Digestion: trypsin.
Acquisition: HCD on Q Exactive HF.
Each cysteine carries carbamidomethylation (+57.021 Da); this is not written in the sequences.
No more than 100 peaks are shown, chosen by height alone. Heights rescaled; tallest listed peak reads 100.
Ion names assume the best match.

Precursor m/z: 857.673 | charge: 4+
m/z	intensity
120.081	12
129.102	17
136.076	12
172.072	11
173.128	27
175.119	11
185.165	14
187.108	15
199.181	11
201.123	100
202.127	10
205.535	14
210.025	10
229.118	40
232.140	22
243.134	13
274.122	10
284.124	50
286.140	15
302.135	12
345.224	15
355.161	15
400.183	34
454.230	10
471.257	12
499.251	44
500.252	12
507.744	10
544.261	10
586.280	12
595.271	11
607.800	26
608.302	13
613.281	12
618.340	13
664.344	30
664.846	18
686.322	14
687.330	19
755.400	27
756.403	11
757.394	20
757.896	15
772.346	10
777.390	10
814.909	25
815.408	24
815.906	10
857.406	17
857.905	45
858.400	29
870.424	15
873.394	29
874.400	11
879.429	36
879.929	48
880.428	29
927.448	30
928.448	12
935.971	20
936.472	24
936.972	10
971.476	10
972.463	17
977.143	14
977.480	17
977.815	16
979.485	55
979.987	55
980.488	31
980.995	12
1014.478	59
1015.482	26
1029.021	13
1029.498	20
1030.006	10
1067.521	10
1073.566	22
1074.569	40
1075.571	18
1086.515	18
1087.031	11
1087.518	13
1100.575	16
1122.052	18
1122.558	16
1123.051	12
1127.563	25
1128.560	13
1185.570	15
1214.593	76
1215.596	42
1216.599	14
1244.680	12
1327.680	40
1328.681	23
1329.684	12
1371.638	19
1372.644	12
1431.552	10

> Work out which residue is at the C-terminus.
Arginine, written R.

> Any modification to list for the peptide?
Modifications to report: none.

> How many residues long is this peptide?
33 residues long.

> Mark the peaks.
a2	201.123
y11	1214.593
y9	1014.478
y18(2+)	979.485
y18(2+) 13C	979.987
int. DVS-H2O	284.124
y16(2+) 13C	879.929
b5	499.251
y11 13C	1215.596
b2	229.118
y12	1327.680
y16(2+)	879.429
b4	400.183
y18(2+) 13C2	980.488
y12(2+)	664.344
y8	927.448
y16(2+) 13C2	880.428
y6	755.400
y9 13C	1015.482
y11(2+)	607.800
y10	1127.563
y15(2+)	814.909
y15(2+) 13C	815.408
y17(2+) 13C	936.472
y12 13C	1328.681
y2	232.140
y17(2+)	935.971
y14(2+)	757.394
b14	1371.638
b11	1086.515
y21(2+)	1122.052
y12(2+) 13C	664.846
y28(3+) 13C	977.480
y28(3+) 13C2	977.815
y21(2+) 13C	1122.558
b12	1185.570
y14(2+) 13C	757.896
b3	286.140
int. VS	187.108
y3	345.224
y7	870.424
b14(2+)	686.322
y28(3+)	977.143
y11 13C2	1216.599
y10 13C	1128.560
y11(2+) 13C	608.302
b11 13C	1087.518
y19(2+)	1029.021
y5	618.340
int. IE	243.134
y8 13C	928.448
a5	471.257
y21(2+) 13C2	1123.051
y12 13C2	1329.684
y18(2+) 13C3	980.995
b5 13C	500.252
int. DVS	302.135
b14 13C	1372.644
y1	175.119
y6 13C	756.403
int. GN	172.072
y9(2+)	507.744
int. CI	274.122
y17(2+) 13C2	936.972
y15(2+) 13C2	815.906
a2 13C	202.127

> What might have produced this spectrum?
DLGNVTADKDGVADVSIEDSVISLSGDHCIIGR
Reliability: 99%

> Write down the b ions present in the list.
b2, b3, b4, b5, b11, b12 and b14.